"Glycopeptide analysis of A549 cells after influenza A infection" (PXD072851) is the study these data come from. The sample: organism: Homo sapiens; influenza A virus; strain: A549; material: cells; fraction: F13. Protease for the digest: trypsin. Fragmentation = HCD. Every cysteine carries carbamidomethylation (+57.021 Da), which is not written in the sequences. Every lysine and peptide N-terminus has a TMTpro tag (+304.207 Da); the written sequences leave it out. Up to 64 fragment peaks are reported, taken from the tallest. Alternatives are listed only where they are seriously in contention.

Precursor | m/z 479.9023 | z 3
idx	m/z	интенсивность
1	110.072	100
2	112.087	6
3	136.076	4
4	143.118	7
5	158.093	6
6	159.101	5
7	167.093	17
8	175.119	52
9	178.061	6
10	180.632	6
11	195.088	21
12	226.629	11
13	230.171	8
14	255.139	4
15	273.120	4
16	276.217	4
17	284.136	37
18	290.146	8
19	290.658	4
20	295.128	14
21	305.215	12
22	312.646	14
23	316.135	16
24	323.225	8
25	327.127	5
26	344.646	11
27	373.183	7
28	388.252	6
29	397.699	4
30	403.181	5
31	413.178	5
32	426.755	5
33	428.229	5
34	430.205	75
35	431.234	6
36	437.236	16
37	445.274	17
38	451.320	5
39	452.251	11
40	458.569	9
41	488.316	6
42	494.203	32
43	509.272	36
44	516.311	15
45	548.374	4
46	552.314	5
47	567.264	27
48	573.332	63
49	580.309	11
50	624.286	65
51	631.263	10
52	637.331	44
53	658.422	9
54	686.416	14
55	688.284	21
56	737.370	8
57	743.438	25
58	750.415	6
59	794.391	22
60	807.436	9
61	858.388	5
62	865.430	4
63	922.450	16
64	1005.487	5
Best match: M(ox)GAGLGHGM(ox)DR (99%)
Formula: C51[13C]7H97N17[15N]2O19S2; Precursor mass error: +1.8 ppm; Bonds covered: 9 of 10; Source protein: Heterogeneous nuclear ribonucleoprotein M (HNRNPM, P52272); Stretches of unproven order: G8-M9
Ions assigned: 110.072: immonium H | 112.087: immonium R-NH3 | 158.093: y1-NH3 | 175.119: y1 | 273.120: y2-NH3 | 284.136: y5-CH4SO^2 | 290.146: y2 | 305.215: cleaved tag | 312.646: y6-CH4SO^2 | 316.135: y5^2 | 344.646: y6^2 | 373.183: y3-CH4SO | 430.205: y4-CH4SO | 445.274: b2-CH4SO | 452.251: b1 | 458.569: precursor-CH4SO^3 | 494.203: y4 | 509.272: b2 | 516.311: b3-CH4SO | 552.314: a3 | 567.264: y5-CH4SO | 573.332: b4-CH4SO | 580.309: b3 | 624.286: y6-CH4SO | 631.263: y5 | 637.331: b4 | 686.416: b5-CH4SO | 688.284: y6 | 737.370: y7-CH4SO | 743.438: b6-CH4SO | 750.415: b5 | 794.391: y8-CH4SO | 807.436: b6 | 858.388: y8 | 865.430: y9-CH4SO | 922.450: y10-CH4SO